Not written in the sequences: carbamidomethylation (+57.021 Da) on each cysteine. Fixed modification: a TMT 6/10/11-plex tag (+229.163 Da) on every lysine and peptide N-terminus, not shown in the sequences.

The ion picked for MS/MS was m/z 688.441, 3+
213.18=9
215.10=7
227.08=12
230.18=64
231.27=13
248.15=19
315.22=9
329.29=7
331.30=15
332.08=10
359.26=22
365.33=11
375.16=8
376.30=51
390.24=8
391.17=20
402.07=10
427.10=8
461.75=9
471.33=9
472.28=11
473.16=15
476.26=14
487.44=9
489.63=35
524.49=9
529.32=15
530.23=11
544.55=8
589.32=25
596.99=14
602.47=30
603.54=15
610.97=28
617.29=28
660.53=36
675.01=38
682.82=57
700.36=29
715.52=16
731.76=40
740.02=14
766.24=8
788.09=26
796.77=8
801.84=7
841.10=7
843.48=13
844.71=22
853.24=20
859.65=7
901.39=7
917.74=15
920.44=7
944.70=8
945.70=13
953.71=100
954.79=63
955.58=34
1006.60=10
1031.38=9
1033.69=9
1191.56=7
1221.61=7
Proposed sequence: ELIDKYQLLIK - 99%
PTMs: only the fixed ones; Bonds covered: 9 of 10; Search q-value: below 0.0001; Protein: Desmocollin-2 (Dsc2, P55292); Taxon: Mus musculus; Order not fixed by the main ion series: none
Assignments: 376.30: y1, 602.47: y3, 715.52: y4, 843.48: y5, 1006.60: y6, 740.02: y8++, 796.77: y9++, 853.24: y10++, 359.26: b1, 472.28: b2, 700.36: b4, 529.32: b5++, 610.97: b6++, 675.01: b7++, 731.76: b8++, 844.71: b10++, 471.33: y2-H2O, 331.30: a1, 603.54: y3 isotope

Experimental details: Sample source (organism): Mus musculus. Mice were treated with chemotherapy (doxorubicin, cyclophosphamide and paclitaxel) to relate intestinal inflammation, gut microbiome changes and cognitive changes. Proteins were quantified in one TMT multiplex combining treated and control samples, split into basic-pH super-fractions. Digestion was done with trypsin. For these measurements the instrument was Orbitrap Eclipse. The fragment scans are low resolution (about ±0.5 m/z).